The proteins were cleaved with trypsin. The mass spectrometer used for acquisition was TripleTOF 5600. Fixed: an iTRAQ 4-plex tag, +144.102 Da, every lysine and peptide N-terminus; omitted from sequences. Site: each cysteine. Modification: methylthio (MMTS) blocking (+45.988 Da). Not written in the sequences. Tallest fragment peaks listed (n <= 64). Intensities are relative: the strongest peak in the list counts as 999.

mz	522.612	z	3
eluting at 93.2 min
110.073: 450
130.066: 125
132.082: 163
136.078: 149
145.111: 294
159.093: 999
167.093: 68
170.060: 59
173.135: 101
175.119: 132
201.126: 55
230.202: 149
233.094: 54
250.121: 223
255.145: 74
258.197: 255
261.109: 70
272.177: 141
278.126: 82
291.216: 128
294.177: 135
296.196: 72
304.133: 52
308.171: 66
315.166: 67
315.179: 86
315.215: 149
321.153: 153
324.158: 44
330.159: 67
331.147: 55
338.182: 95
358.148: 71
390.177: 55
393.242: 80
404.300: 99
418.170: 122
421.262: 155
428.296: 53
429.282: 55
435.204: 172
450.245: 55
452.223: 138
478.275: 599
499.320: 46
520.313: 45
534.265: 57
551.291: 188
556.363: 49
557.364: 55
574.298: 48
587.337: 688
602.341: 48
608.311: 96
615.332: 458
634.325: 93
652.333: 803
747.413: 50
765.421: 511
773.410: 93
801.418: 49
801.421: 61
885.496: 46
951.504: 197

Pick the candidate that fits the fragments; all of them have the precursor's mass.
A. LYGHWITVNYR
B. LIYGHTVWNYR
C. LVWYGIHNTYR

(A)
Matches among the b and y ions: 13 for A, 4 for B and 3 for C.

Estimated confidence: 99%
Identified fragments: imm. H = 110.07; imm. Y = 136.08; tag ion = 145.11; imm. W = 159.09; y(1)+ = 175.12; a(1)+ = 230.20; b(1)+ = 258.20; b(4)++ = 308.17; int. TVN = 315.17; y(2)-NH3+ = 321.15; y(2)+ = 338.18; int. YGH = 358.15; b(2)+ = 421.26; y(3)-NH3+ = 435.20; y(3)+ = 452.22; b(3)+ = 478.28; y(4)-NH3+ = 534.27; y(4)+ = 551.29; a(4)+ = 587.34; b(4)+ = 615.33; y(5)-H2O+ = 634.33; y(5)+ = 652.33; y(6)-H2O+ = 747.41; y(6)+ = 765.42; b(5)+ = 801.42; y(7)+ = 951.50